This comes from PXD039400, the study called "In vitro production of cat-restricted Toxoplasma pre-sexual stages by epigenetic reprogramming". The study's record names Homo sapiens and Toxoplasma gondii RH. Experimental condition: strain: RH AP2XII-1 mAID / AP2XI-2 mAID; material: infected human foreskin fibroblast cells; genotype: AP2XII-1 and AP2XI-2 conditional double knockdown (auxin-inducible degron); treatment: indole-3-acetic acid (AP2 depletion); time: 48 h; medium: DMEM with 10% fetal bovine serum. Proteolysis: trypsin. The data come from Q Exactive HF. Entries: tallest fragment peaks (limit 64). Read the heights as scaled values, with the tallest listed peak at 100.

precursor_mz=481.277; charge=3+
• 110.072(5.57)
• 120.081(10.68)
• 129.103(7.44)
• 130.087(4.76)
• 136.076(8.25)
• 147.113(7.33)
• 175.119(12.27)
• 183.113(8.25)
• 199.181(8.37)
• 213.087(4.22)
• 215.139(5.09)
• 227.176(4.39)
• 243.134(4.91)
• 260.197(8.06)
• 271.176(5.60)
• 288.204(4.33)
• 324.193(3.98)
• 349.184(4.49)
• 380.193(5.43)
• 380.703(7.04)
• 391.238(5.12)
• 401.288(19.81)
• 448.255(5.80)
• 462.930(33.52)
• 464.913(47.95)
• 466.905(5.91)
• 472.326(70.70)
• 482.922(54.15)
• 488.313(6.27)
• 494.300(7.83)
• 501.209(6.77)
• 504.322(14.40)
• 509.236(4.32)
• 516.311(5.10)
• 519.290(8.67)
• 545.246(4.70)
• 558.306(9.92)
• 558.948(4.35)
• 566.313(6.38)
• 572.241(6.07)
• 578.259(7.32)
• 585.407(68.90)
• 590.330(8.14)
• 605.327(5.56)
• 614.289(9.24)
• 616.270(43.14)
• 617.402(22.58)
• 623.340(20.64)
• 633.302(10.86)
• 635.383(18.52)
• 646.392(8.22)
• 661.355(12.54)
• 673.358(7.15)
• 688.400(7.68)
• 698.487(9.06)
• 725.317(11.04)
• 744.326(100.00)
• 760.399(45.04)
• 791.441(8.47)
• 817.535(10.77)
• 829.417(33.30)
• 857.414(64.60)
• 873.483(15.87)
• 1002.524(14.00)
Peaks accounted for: 744.33 = b7; 472.33 = y4; 585.41 = y5; 857.41 = b8; 616.27 = b6; 829.42 = a8; 401.29 = y3; 175.12 = y1; 271.18 = y2-NH3; 288.20 = y2
Top hit: ATDRGDQLLALLR
Reliability: high
Runners-up: n/a
Modifications: none
Formula: C61H108N20O20
Share of listed intensity explained: 41%
Bond coverage: 7 of 12
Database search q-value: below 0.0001
Protein: Uncharacterized protein (BN1205_015275, V5BMY4)
Residues: 453-465
Organism: Toxoplasma gondii
Residues the ladder does not order: A1-D6